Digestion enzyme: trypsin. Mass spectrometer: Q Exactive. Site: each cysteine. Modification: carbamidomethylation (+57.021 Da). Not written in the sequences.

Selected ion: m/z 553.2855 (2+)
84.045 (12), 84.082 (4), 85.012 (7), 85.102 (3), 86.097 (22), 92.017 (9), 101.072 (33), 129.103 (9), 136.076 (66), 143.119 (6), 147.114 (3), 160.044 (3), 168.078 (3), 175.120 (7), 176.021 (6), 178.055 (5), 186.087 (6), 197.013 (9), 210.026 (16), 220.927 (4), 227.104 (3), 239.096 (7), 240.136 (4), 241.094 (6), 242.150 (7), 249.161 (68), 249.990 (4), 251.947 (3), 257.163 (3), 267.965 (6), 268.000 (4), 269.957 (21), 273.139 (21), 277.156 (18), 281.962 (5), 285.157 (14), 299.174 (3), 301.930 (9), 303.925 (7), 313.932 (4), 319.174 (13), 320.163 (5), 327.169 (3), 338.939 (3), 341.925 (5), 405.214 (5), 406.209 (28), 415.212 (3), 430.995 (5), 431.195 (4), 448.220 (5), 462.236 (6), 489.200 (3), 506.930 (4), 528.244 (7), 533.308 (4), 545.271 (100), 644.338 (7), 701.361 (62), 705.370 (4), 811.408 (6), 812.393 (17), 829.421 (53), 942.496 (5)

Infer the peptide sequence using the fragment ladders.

Precursor record: m/z 553.2855 | charge 2+ | neutral mass 1104.556 Da.

y ions, from the C-terminus, starting at water plus a proton (19.018):
y1 175.120: +156.102 = R
y3 319.174: +144.054 = a gap that fits G + S (order open)
y4 448.220: +129.046 = E
y5 545.271: +97.051 = P
y6 644.338: +99.067 = V
y7 701.361: +57.023 = G
y8 829.421: +128.060 = Q
y9 942.496: +113.075 = L/I
Subtract the last y ion from the whole peptide (MH+): 163.07 = Y

Series: b; read from: N-terminus; start: a proton (1.007):
b2 277.156: +276.149 = a gap that fits L/I + Y (order open)
b3 405.214: +128.058 = Q
b4 462.236: +57.022 = G

What the steps support is YLQGVPE[144.054]R; they leave the rest open. Read L as L or I.

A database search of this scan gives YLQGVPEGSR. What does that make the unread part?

GS accounts for the 144.054 gap (calc. 144.053).
The whole peptide comes to 1104.556 Da, against 1104.556 measured.

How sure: secure
Explained peaks:
545.27,y5
249.16,a2
136.08,imm. Y
701.36,y7
829.42,y8
101.07,imm. Q
406.21,y8-18^2
86.10,imm. L/I
273.14,y5^2
277.16,b2
812.39,y8-17
285.16,internal QGV
319.17,y3
84.05,imm. E-18
242.15,internal LQ
175.12,y1
644.34,y6
528.24,y5-17
462.24,b4
811.41,y8-18
186.09,internal QG
448.22,y4
405.21,b3
942.50,y9
431.20,y4-17
415.21,y8^2
299.17,internal LQG
227.10,internal PE